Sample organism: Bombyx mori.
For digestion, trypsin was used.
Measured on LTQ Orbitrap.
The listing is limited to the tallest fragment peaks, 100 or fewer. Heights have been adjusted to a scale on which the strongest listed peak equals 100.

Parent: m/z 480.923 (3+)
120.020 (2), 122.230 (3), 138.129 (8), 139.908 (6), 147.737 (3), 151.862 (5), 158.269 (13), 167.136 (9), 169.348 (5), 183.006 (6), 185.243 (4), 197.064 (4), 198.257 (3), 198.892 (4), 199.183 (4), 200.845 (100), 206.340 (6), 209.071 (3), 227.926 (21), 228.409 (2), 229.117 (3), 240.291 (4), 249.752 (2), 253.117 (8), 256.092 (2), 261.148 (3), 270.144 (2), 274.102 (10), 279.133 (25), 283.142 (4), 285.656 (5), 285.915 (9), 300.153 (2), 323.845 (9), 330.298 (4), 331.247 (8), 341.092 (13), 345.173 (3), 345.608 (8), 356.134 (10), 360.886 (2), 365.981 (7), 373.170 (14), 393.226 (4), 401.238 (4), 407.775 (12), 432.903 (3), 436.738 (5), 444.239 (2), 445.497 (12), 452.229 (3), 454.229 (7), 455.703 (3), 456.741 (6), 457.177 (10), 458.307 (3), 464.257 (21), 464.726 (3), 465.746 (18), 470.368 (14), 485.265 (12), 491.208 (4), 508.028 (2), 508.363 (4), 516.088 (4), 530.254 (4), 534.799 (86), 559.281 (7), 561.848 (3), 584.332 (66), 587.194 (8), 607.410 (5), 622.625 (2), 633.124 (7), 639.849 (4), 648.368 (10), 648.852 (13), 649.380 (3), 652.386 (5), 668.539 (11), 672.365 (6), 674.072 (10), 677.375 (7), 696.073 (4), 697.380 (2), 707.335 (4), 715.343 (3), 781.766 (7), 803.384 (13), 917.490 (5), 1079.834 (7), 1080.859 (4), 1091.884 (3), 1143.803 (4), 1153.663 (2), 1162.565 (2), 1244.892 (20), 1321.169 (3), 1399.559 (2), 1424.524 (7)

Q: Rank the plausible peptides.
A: SGQ[+0.9840]VVPGYGHAVLR
Est. probability: 98%
Other candidates: -

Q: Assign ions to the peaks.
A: 458.307 -> y_4, 652.386 -> y_6, 436.738 -> y_8²⁺, 485.265 -> y_9²⁺, 534.799 -> y_10²⁺, 584.332 -> y_11²⁺, 648.852 -> y_12²⁺, 432.903 -> y_12³⁺, 274.102 -> b_3, 373.170 -> b_4, 256.092 -> b_3-H2O, 454.229 -> b_5-H2O, 345.173 -> a_4